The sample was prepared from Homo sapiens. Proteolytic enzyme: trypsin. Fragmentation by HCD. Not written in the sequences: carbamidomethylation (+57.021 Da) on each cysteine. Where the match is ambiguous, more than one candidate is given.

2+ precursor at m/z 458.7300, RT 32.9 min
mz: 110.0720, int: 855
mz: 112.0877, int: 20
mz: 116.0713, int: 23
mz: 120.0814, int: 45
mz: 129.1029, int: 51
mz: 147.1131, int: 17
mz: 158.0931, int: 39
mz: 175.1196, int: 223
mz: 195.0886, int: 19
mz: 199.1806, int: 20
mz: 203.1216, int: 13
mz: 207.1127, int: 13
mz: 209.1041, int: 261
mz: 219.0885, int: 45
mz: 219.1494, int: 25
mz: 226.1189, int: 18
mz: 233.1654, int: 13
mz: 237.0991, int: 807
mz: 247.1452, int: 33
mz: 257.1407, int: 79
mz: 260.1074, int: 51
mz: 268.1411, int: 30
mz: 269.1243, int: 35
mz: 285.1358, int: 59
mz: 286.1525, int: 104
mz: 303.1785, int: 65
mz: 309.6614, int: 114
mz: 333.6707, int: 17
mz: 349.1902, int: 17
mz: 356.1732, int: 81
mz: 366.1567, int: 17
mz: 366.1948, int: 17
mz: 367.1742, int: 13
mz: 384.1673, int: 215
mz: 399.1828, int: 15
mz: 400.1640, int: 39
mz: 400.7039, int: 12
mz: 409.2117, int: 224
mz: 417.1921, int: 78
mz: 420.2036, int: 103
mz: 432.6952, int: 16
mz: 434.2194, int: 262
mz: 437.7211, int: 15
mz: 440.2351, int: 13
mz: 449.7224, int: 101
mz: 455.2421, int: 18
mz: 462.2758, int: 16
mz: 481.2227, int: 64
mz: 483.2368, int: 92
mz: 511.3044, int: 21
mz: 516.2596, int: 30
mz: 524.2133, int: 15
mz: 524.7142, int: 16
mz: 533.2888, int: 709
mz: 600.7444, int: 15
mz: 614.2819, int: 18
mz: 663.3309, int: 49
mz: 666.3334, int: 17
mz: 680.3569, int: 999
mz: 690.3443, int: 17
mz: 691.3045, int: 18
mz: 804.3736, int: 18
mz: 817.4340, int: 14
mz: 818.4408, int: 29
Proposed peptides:
#1 [+42.0106]-GHFVMQR: 0.99
Mods: acetylation on the N-terminus
Calculated monoisotopic mass: 915.4385 Da
Protein: Fibulin-7 (FBLN7, Q53RD9)
Measured neutral mass: 915.445 Da
Fragment assignments: immonium H = 110.0720 | immonium R-NH3 = 112.0877 | immonium F = 120.0814 | y1-NH3 = 158.0931 | y1 = 175.1196 | a2 = 209.1041 | b2-H2O = 219.0885 | FV-CO internal = 219.1494 | b2 = 237.0991 | FV internal = 247.1452 | HF-CO internal = 257.1407 | MQ internal = 260.1074 | HF internal = 285.1358 | y2-NH3 = 286.1525 | y2 = 303.1785 | a3 = 356.1732 | b3-H2O = 366.1567 | b3 = 384.1673 | y6++ = 409.2117 | y3-NH3 = 417.1921 | y3 = 434.2194 | precursor-H2O++ = 449.7224 | a4 = 455.2421 | b4 = 483.2368 | y4-NH3 = 516.2596 | y4 = 533.2888 | b5 = 614.2819 | y5-NH3 = 663.3309 | y5 = 680.3569